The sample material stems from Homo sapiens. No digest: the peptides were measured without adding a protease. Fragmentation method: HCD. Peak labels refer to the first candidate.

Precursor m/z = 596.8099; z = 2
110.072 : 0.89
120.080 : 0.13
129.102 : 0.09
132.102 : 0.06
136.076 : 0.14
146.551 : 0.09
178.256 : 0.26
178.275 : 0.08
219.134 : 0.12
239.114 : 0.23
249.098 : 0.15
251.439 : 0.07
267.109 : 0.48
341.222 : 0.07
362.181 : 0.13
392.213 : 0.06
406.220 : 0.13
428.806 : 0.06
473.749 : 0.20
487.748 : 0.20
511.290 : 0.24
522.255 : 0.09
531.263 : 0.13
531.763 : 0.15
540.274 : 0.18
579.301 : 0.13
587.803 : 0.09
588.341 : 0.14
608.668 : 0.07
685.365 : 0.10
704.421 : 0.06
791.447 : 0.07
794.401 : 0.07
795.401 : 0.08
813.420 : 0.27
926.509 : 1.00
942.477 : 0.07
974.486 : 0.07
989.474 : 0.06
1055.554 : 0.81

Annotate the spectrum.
{"132.10": "y(1) +L", "219.13": "y(2) +S", "685.37": "y(5) +RFY", "813.42": "y(6) +Q", "926.51": "y(7) +L", "1055.55": "y(8) +E", "267.11": "b(2) +HE", "974.49": "b(7)", "487.75": "b(7)++", "531.26": "b(8)++ +S", "249.10": "b(2)-H2O", "362.18": "b(3)-H2O", "794.40": "b(6)-NH3", "522.26": "b(8)-H2O++", "239.11": "a(2)", "587.80": "p-H2O++", "110.07": "imm. H", "120.08": "imm. F", "136.08": "imm. Y", "531.76": "b(8)++ 13C"}

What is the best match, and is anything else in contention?
HELQRFYSL, confident

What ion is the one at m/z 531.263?
The identity of the m/z 531.263 peak is b(8)++: the first 8 residues (HELQRFYS), charge 2+.